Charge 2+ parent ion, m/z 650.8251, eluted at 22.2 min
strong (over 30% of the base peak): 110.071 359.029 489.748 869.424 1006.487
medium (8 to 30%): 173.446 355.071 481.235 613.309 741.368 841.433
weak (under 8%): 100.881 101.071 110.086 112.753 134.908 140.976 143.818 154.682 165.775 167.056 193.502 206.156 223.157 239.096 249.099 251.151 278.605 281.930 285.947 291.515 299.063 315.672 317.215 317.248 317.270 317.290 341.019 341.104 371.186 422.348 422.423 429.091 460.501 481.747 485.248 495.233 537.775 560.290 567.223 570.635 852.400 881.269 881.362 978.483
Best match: REAQQQQHLY, 99%
PTMs: none
Molecular formula: C55H85N19O18
Precursor mass error: +2.8 ppm
Matched intensity: 51%
Cleavages seen: 5 of 9
Protein's organism: Homo sapiens
Order not shown by the fragments: R1-Q4, L9-Y10
Annotation: imm. Q (101.071), imm. H (110.071), int HL-CO (223.157), int HL (251.151), b6 2+ (371.186), b4 (485.248), b8-NH3 2+ (495.233), y4 (560.290), b5 (613.309), b6 (741.368), a7 (841.433), b7-NH3 (852.400), b7 (869.424), b8 (1006.487)

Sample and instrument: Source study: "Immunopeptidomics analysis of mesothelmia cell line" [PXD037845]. Sample organism: Homo sapiens. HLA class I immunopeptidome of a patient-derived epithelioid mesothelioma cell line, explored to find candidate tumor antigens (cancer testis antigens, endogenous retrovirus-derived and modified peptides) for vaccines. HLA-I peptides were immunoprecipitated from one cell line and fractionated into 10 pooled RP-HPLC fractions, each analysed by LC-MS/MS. Was there a digestion step? No, the peptides were measured without protease treatment. Data were collected on Orbitrap Fusion.